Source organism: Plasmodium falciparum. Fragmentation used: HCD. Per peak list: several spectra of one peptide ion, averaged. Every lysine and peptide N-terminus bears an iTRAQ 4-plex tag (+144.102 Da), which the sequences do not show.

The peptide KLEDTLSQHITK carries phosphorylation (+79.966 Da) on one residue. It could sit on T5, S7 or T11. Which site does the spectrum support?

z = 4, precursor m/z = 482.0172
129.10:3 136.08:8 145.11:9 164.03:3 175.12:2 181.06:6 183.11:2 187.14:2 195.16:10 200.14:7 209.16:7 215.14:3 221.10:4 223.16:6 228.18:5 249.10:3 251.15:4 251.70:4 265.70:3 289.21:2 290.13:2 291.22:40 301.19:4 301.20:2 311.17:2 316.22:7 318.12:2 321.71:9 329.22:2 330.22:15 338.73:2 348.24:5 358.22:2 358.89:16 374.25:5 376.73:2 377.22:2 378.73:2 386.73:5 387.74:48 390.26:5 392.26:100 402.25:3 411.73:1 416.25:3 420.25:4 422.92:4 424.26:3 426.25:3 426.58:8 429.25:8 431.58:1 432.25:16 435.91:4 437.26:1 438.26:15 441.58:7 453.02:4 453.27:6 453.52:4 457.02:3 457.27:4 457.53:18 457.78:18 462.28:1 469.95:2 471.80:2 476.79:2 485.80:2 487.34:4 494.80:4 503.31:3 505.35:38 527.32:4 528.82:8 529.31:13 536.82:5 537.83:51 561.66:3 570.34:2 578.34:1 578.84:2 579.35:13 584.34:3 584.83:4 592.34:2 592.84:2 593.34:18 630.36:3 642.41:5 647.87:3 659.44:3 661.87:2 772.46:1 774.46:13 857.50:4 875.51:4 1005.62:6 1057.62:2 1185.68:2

With the modification on S7 there is a fit to b5^2 at 438.26, b6^2 at 494.80 and b5 at 875.51; with it on T5 there is not. The evidence from y2 at 392.26 and y3 at 505.35 fits S7 and not T11. The position is S7, as in KLEDTLS(+79.97)QHITK.

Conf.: 99%
Peak labels: {"whole tag": 145.11, "int(TL-CO)": 187.14, "b1^2": 209.16, "int(TL)": 215.14, "int(HI-CO)": 223.16, "int(HI)": 251.15, "b2^2": 265.70, "y1": 291.22, "y4^2": 321.71, "b3^2": 330.22, "y2-H2O": 374.25, "y5-H2O^2": 376.73, "y5-NH3^2": 377.22, "b4-H2O^2": 378.73, "b4^2": 387.74, "y2": 392.26, "y6-H3PO4^2": 420.25, "b5-H2O^2": 429.25, "b5^2": 438.26, "p-H3PO4^4": 457.53, "p-H3PO4^4 13C": 457.78, "y7-H3PO4^2": 476.79, "b6-H2O^2": 485.80, "y3-H2O": 487.34, "b6^2": 494.80, "y3": 505.35, "y8-H3PO4^2": 527.32, "b7-H3PO4^2": 529.31, "y9-H3PO4^2": 584.83, "b8-H3PO4^2": 593.34, "y4": 642.41, "b3": 659.44, "b9-H3PO4^2": 661.87, "b4": 774.46, "b5-H2O": 857.50, "b5": 875.51, "b7-H3PO4": 1057.62, "b8-H3PO4": 1185.68}